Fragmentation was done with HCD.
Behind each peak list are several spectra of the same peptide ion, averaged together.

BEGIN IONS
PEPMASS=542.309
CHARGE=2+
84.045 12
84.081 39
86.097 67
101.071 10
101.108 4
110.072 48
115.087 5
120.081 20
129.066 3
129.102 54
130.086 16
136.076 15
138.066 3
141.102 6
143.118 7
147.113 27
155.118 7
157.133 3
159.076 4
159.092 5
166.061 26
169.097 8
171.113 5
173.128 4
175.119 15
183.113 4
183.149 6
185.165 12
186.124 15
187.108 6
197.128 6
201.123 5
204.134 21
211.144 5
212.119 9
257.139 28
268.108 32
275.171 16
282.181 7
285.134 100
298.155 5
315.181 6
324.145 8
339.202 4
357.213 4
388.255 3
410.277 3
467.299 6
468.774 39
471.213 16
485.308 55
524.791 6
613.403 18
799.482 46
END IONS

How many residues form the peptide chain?
9 residues long.

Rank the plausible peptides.
FHWKPLAGK (prob. 99%)

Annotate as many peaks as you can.
84.081: Imm-K-NH3, 86.097: Imm-L/I, 101.071: int AG-CO, 101.108: Imm-K, 110.072: Imm-H, 120.081: Imm-F, 129.066: int AG, 129.102: y1-H2O+, 130.086: y1-NH3+, 147.113: y1+, 159.092: Imm-W, 183.149: int PL-CO, 186.124: y2-H2O+, 187.108: y2-NH3+, 204.134: y2+, 211.144: int PL, 257.139: a2+, 275.171: y3+, 282.181: int PLA, 285.134: b2+, 315.181: int WK, 324.145: int HW, 339.202: int PLAG, 388.255: y4+, 410.277: int KPLA, 468.774: y8++, 471.213: b3+, 485.308: y5+, 613.403: y6+, 799.482: y7+

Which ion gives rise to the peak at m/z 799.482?
You are looking at y7+ at m/z 799.482, which corresponds to the last 7 residues (WKPLAGK), charge 1+.